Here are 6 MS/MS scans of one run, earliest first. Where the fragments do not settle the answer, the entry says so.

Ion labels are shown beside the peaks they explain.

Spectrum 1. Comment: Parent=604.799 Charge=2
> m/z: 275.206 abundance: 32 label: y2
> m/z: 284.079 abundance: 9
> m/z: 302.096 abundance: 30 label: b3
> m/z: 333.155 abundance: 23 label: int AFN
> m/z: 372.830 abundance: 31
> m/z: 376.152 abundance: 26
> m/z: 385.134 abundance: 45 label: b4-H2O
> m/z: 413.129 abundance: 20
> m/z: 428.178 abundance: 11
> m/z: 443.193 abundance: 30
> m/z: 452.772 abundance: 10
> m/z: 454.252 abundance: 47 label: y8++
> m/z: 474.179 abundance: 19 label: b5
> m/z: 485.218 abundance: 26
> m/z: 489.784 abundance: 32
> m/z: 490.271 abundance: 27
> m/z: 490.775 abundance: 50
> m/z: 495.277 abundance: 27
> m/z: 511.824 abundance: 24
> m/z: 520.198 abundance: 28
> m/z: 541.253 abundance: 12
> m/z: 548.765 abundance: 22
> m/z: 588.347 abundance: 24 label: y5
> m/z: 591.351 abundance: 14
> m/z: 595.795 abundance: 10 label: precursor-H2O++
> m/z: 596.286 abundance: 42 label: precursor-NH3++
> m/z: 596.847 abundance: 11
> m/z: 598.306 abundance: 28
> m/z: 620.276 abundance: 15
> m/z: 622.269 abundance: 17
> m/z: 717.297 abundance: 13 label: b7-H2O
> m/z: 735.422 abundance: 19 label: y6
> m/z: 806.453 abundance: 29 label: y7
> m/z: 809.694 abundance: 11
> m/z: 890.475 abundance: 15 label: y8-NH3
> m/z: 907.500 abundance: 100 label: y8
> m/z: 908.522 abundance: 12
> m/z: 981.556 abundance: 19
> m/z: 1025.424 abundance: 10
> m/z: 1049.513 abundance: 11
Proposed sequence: DDATAFNAQKK 0.99
Elemental formula: C51H81N15O19
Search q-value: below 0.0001
Organism: Caulobacter vibrioides
Neutral mass: 1207.583 Da

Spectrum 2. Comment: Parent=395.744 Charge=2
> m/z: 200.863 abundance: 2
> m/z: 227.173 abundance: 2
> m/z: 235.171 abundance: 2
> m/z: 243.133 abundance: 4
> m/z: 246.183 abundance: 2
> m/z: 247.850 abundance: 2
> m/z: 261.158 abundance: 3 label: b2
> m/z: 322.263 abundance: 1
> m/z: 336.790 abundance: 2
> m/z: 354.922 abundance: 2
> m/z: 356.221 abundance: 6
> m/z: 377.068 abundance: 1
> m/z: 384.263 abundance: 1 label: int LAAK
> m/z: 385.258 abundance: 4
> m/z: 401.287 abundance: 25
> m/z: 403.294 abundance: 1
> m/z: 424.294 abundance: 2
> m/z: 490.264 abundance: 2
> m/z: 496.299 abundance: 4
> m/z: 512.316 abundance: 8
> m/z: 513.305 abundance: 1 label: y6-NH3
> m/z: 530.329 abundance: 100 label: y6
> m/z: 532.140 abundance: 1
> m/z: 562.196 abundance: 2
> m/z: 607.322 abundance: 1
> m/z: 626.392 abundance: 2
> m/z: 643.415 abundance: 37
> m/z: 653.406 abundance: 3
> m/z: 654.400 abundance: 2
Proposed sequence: IFALAAKG 0.50 or anything else 0.50
Neutral mass: 789.473 Da

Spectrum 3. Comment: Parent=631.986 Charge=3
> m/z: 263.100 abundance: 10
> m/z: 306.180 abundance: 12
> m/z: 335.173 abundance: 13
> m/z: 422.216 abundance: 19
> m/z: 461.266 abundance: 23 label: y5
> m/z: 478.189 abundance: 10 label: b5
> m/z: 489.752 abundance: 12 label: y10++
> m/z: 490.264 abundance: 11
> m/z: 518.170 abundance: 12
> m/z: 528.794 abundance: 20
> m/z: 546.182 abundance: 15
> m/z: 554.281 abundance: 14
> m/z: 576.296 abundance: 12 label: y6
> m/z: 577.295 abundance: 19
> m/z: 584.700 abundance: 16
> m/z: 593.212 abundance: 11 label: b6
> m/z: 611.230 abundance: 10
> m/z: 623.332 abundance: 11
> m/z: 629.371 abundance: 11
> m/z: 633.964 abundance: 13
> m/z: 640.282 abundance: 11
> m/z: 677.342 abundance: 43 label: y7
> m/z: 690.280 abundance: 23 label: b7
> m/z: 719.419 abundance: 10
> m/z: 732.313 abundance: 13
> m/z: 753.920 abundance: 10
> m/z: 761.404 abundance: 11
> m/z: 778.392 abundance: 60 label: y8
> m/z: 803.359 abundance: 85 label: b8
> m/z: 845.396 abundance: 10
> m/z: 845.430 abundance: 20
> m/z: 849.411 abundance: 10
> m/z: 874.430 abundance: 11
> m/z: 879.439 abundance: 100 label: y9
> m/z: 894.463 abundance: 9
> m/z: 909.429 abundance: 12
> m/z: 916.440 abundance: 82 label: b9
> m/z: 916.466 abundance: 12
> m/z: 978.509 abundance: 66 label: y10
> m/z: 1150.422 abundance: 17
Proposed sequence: AAGYDDPLLVTTTDGVGTK 0.99
Elemental formula: C82H132N20O31
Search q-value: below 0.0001
Organism: Caulobacter vibrioides
Neutral mass: 1892.936 Da

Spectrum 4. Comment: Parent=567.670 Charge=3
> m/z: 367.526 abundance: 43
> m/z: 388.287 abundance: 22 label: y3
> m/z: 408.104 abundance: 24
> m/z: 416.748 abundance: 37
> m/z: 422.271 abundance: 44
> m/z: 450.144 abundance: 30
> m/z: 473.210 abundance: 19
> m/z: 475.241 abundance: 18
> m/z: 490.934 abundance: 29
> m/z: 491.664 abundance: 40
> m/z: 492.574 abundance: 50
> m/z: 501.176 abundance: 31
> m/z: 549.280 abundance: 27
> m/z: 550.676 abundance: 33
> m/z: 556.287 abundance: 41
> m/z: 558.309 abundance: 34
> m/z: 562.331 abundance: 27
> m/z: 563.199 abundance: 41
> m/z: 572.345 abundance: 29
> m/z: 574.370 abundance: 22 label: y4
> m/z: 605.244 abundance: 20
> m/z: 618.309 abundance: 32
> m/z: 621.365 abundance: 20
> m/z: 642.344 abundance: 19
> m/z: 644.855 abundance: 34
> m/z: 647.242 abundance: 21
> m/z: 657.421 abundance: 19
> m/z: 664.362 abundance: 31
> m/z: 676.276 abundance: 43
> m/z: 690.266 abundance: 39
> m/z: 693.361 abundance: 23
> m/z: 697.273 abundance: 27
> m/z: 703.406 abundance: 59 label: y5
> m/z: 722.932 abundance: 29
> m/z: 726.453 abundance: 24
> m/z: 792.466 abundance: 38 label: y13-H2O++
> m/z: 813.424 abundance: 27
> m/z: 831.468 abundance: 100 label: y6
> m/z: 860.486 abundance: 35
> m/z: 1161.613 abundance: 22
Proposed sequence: VTLKVESIQEWLKK 0.90
Elemental formula: C79H133N19O22
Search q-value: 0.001
Organism: Caulobacter vibrioides
Neutral mass: 1699.988 Da

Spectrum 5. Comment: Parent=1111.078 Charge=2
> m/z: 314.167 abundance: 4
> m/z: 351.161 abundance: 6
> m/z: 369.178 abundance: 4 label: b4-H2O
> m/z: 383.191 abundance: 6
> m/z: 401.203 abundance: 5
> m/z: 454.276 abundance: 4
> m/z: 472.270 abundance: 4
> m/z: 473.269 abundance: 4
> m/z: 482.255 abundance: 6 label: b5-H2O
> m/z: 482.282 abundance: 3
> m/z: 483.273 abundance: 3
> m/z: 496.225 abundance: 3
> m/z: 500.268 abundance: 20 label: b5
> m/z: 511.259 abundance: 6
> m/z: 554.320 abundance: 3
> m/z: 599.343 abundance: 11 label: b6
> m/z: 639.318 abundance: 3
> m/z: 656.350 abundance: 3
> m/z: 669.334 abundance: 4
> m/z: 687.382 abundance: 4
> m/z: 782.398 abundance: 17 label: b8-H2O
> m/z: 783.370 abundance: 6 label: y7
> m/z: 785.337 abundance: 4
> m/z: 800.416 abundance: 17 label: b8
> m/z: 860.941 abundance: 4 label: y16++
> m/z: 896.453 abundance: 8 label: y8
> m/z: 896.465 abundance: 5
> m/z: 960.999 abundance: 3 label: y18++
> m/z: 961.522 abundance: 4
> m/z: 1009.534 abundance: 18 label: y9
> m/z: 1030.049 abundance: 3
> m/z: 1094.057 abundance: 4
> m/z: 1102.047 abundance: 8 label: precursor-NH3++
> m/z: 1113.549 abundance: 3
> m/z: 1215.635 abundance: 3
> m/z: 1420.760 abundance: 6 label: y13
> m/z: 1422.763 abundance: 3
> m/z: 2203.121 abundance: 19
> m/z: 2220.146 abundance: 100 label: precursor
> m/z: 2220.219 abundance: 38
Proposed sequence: EAVSLVSNPNTVIIDASTAYR isolated at M+1 0.85 or EAVSLVSDPNTVIIDASTAYR 0.05
More than one sequence is compatible with the scan.
Elemental formula: C96H158N26O34
Neutral mass: 2220.141 Da (M+1 peak)

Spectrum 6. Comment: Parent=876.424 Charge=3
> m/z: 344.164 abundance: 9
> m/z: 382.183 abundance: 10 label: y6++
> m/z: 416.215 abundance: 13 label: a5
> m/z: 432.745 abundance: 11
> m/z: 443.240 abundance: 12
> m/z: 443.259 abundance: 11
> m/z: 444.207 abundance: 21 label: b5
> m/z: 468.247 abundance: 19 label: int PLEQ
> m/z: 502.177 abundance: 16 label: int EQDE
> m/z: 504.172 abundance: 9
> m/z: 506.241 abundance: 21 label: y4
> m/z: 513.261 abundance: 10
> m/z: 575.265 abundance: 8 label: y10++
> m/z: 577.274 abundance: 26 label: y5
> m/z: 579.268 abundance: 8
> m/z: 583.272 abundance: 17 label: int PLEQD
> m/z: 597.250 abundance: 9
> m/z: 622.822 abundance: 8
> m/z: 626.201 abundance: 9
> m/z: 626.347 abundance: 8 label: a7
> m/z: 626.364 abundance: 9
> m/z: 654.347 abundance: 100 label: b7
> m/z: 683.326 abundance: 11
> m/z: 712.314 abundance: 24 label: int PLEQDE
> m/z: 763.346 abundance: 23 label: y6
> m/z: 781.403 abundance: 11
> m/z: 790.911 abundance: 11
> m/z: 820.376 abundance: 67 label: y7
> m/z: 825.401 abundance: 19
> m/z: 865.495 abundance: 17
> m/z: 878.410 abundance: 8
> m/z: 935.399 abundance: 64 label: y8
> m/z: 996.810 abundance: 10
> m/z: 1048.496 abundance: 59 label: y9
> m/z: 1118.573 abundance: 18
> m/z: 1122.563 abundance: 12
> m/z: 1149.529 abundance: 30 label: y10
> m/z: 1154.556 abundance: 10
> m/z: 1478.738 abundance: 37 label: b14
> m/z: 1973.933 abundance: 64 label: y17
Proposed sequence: VASGEPLPLEQDEITLDGWAMEAR 0.90
Elemental formula: C114H179N29O40S
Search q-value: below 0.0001
Organism: Caulobacter vibrioides
Neutral mass: 2626.250 Da

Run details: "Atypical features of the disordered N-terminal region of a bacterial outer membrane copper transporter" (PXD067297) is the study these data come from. The sample was obtained from Caulobacter vibrioides NA1000. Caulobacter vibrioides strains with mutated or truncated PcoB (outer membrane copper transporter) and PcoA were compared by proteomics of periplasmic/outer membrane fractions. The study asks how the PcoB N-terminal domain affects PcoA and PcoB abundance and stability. Digestion of the proteins employed trypsin. Mass spectrometer used: timsTOF Pro.